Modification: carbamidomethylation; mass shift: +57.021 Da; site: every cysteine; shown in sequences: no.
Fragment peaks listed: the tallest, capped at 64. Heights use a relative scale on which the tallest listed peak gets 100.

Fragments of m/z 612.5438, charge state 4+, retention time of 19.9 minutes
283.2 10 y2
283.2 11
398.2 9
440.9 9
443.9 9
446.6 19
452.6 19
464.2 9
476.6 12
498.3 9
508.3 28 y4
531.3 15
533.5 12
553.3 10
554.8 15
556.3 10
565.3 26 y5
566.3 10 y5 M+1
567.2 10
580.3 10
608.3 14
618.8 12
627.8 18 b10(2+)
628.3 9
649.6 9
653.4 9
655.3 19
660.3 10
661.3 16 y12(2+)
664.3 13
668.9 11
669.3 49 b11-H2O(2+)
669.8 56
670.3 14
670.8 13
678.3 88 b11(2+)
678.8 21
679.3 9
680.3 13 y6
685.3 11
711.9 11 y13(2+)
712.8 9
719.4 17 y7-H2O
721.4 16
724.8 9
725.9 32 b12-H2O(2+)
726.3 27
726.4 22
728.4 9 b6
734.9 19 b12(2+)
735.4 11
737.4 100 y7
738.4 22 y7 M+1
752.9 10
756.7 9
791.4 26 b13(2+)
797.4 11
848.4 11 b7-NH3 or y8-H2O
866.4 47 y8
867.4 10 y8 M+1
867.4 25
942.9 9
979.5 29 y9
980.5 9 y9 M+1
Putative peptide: ENENKIHCTQTLLEGDGPKTY
Confidence: almost certain
Mods: only the fixed ones | Chemical formula: C103H163N29O38S | Calculated mass: 2446.1435 Da | Mass error: +1.1 ppm | Backbone bonds with an ion: 12 of 20 | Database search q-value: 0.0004 | Taxon: Homo sapiens | Measured neutral mass: 2446.146 Da | Residues the ladder does not order: E1-I6, H7-C8, P18-K19, T20-Y21

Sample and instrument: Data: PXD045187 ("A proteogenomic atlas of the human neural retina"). The sample material stems from Homo sapiens. Sample details: material: neural retina; clinical group: healthy (no visual impairment). Peptides were generated by digestion with chymotrypsin. Spectra were acquired on timsTOF Pro 2. Low-resolution MS/MS; allow 0.5 m/z on fragment masses.